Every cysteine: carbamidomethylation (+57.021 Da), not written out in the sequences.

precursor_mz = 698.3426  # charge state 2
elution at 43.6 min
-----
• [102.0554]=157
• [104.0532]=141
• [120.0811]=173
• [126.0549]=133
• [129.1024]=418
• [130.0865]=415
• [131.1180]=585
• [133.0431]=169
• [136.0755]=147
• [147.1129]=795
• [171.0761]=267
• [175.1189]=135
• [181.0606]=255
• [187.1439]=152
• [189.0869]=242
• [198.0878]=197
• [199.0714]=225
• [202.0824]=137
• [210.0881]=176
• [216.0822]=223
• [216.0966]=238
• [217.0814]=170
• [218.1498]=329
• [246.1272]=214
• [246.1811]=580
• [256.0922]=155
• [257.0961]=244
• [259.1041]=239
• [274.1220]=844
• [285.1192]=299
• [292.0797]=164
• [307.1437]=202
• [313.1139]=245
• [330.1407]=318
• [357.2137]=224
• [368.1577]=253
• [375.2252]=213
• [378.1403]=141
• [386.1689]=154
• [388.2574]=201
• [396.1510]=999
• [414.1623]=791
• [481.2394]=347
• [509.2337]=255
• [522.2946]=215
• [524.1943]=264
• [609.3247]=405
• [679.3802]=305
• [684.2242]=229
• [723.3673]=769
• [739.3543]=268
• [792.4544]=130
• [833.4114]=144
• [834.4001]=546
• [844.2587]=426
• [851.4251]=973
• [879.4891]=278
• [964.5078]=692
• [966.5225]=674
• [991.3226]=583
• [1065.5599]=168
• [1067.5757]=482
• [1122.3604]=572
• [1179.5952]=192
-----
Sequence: ESGGTLQNSFEVK (99%)
Chemical formula: C59H94N16O23
Explained intensity: 46%
Bonds covered: 10 of 12
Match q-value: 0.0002
Taxon: Felis catus
Stretches of unproven order: E1-S2
Assigned peaks:
y1	147.1129
y2	246.1811
y3	375.2252
y4	522.2946
y5	609.3247
y6	723.3673
y7	851.4251
y8	964.5078
y9	1065.5599
y11	1179.5952
b2	217.0814
y1-H2O	129.1024
y1-NH3	130.0865
y3-H2O	357.2137
y7-H2O	833.4114
y7-NH3	834.4001
b2-H2O	199.0714
b3-H2O	256.0922
b4-H2O	313.1139
b5-H2O	414.1623
a1	102.0554
a2	189.0869
internal GGT-H2O	198.0878
internal SGG	202.0824
internal GGT	216.0966
internal QNS	330.1407
immonium F	120.0811

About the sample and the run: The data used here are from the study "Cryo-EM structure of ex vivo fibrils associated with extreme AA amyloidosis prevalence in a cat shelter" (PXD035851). Species sampled: Felis catus. Sample conditions: strain: domestic short hair; material: kidney; health: AA amyloidosis with renal failure; setting: animal shelter. The proteins were cleaved with trypsin. Fragment spectra were generated by HCD and measured on Q Exactive.